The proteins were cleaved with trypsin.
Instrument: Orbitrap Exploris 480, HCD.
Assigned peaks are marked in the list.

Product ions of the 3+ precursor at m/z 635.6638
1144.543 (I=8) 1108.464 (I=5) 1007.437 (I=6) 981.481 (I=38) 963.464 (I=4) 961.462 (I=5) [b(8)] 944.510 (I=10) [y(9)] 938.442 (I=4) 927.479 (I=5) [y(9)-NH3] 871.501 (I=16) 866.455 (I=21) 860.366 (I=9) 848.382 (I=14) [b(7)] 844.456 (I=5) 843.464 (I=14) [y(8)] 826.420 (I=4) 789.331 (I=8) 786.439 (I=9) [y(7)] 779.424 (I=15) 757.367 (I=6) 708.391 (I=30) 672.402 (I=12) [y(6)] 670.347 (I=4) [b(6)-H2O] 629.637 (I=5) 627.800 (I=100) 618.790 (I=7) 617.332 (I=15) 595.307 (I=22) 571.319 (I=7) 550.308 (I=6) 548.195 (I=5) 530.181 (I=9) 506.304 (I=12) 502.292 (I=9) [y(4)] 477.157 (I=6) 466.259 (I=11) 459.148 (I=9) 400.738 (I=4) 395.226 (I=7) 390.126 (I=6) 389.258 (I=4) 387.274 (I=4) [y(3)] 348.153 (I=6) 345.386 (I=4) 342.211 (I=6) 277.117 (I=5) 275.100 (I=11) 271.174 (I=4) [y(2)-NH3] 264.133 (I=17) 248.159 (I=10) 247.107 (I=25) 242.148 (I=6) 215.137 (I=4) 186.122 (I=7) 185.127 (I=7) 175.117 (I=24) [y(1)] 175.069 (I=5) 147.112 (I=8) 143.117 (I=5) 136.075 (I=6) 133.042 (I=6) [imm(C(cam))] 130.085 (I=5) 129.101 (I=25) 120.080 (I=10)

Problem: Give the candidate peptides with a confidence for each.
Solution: KLEETSC[+57.0215]LTGNGLDVLR - very high